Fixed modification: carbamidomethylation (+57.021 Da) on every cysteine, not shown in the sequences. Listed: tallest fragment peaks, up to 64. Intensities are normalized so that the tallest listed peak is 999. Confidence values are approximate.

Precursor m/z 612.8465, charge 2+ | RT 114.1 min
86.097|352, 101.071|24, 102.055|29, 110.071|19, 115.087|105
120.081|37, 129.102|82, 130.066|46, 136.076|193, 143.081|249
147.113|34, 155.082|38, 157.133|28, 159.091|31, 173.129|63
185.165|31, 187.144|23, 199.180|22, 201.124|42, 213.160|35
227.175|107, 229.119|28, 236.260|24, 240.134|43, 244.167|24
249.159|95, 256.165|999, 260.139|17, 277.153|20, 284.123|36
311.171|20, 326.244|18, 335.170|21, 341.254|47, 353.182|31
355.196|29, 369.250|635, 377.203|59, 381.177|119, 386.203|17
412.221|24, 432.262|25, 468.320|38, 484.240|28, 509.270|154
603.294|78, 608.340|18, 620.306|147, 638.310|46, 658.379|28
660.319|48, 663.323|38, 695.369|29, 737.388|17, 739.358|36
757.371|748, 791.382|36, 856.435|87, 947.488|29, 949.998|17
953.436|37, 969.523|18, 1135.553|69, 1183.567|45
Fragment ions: L/I immonium 86.097 | y1-H2O 102.055 | a1 115.087 | b1 143.081 | internal PG 155.082 | internal LV-CO 185.165 | internal LL-CO 199.180 | internal LV 213.160 | internal LL 227.175 | b2 256.165 | internal GPE 284.123 | internal LLV 326.244 | a3 341.254 | internal PEK 355.196 | b3 369.250 | y3 377.203 | internal PGPE 381.177 | internal GPEK 412.221 | b4 468.320 | internal PEKE 484.240 | internal PGPEK 509.270 | y5 603.294 | internal PGPEKE 638.310 | y6 660.319 | y7-H2O 739.358 | y7 757.371 | y8 856.435 | y9 969.523
Leading candidate: [+43.0058]-VLLVPGPEKET
Chance of being right: 90%
Lower-ranked matches: none close
Mods: carbamylation on the N-terminus; Molecular formula: C55H93N13O18; Calculated mass: 1223.6762 Da; Precursor error: +1.9 ppm; Intensity explained: 74%; Bonds covered: 7 of 10; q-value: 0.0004; Species: Rattus norvegicus; Measured neutral mass: 1223.678 Da; Residues whose order the peaks leave open: P7-E8, K9-T11

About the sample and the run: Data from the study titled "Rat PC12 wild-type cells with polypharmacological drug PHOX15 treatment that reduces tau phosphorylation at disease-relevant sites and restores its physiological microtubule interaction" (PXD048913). Species: Rattus norvegicus. The peptides result from digestion with trypsin. Spectra from Q Exactive.